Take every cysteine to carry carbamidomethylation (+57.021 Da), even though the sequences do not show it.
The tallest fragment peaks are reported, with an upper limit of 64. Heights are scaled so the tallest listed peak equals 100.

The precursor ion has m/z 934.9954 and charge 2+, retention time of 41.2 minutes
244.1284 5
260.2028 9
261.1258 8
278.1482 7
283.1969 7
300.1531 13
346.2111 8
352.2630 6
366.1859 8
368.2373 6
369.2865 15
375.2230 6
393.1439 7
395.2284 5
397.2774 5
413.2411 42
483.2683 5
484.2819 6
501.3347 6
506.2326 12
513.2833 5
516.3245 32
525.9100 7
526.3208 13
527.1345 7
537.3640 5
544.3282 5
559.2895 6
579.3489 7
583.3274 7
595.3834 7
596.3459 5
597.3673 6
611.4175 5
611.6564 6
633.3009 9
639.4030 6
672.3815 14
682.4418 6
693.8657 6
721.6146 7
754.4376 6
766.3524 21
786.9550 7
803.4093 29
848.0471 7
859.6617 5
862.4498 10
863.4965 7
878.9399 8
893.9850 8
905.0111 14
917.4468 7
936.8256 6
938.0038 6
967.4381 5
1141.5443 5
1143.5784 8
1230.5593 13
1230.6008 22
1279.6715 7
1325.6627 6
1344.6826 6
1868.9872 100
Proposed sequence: IGLELLASDGM(ox)GLAHDLK
Assignment confidence: 0.90
Modified residues: oxidation on M11; Precursor error: +2.6 ppm; Intensity explained: 15%; Bond coverage: 5 of 17; Protein match: Orotidine 5'-phosphate decarboxylase (pyrF, B8GXJ5); Position in protein: 35-52; Taxon: Caulobacter vibrioides
Fragment annotation:
244.1284 5 n/a
260.2028 9 n/a
261.1258 8 n/a
278.1482 7 n/a
283.1969 7 n/a
300.1531 13 n/a
346.2111 8 n/a
352.2630 6 n/a
366.1859 8 n/a
368.2373 6 n/a
369.2865 15 n/a
375.2230 6 y3
393.1439 7 n/a
395.2284 5 b4-H2O
397.2774 5 n/a
413.2411 42 b4
483.2683 5 n/a
484.2819 6 n/a
501.3347 6 n/a
506.2326 12 n/a
513.2833 5 n/a
516.3245 32 n/a
525.9100 7 n/a
526.3208 13 b5
527.1345 7 n/a
537.3640 5 n/a
544.3282 5 n/a
559.2895 6 n/a
579.3489 7 n/a
583.3274 7 y5
595.3834 7 n/a
596.3459 5 n/a
597.3673 6 n/a
611.4175 5 n/a
611.6564 6 n/a
633.3009 9 n/a
639.4030 6 b6
672.3815 14 n/a
682.4418 6 n/a
693.8657 6 n/a
721.6146 7 n/a
754.4376 6 n/a
766.3524 21 n/a
786.9550 7 n/a
803.4093 29 n/a
848.0471 7 n/a
859.6617 5 n/a
862.4498 10 n/a
863.4965 7 n/a
878.9399 8 n/a
893.9850 8 n/a
905.0111 14 n/a
917.4468 7 n/a
936.8256 6 n/a
938.0038 6 n/a
967.4381 5 n/a
1141.5443 5 y11-H2O
1143.5784 8 n/a
1230.5593 13 y12
1230.6008 22 n/a
1279.6715 7 n/a
1325.6627 6 y13-H2O
1344.6826 6 n/a
1868.9872 100 n/a

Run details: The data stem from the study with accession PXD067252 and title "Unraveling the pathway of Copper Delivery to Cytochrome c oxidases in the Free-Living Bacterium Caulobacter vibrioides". Sample species: Caulobacter vibrioides NA1000. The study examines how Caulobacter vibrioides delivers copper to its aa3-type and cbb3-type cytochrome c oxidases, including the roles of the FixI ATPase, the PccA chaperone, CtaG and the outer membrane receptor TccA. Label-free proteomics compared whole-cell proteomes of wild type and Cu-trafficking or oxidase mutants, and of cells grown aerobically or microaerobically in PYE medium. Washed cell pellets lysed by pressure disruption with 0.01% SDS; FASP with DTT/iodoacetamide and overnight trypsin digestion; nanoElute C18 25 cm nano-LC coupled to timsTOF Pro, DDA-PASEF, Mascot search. The digesting enzyme was trypsin. Measured on timsTOF Pro.